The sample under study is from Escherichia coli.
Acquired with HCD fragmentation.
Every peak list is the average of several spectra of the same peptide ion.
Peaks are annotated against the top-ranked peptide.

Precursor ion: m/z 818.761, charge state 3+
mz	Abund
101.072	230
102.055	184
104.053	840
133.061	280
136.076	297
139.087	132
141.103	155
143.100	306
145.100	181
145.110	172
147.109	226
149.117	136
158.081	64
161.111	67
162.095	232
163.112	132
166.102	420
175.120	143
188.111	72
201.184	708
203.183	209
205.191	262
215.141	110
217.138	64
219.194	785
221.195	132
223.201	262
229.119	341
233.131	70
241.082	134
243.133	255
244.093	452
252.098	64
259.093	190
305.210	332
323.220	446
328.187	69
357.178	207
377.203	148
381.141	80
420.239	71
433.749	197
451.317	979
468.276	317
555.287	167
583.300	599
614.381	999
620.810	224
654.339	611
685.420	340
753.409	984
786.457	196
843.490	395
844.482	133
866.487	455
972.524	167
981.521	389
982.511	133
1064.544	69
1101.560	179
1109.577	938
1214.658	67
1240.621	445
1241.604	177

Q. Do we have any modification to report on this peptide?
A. Yes. Mods: an iTRAQ 8-plex tag on the N-terminus, deamidation on N2 and an iTRAQ 8-plex tag on K16.

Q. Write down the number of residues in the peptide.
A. Length: 16 residues.

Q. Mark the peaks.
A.
mz,ion
451.317,y1 +K[iTRAQ8plex]
614.381,y2 +Y
685.420,y3 +A
786.457,y4 +T
843.490,y5 +G
972.524,y6 +E
1101.560,y7 +E
1214.658,y8 +L
468.276,b1 +[iTRAQ8plex]-Y
583.300,b2 +N[Deamidated]
654.339,b3 +A
753.409,b4 +V
866.487,b5 +I
981.521,b6 +D
1109.577,b7 +Q
1240.621,b8 +M
215.141,int LE-28
229.119,int ID
241.082,int EE-18
243.133,int LE
244.093,int DQ
259.093,int EE
328.187,int VID
357.178,int IDQ
101.072,immonium Q
102.055,immonium E
104.053,immonium M
136.076,immonium Y
305.210,tag ion
844.482,y5+i
982.511,b6+i
1241.604,b8+i

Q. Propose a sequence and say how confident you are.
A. [iTRAQ8plex]-YN[Deamidated]AVIDQMLEEGTAYK[iTRAQ8plex]
Match probability: 0.99

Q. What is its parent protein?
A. Glutamate--tRNA ligase (gltX, P04805), residues 82 to 97.

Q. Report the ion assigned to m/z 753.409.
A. The m/z 753.409 peak is b4, meaning the first 4 residues (YNAV), charge 1+.

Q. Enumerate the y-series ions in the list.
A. y1, y2, y3, y4, y5, y6, y7 and y8.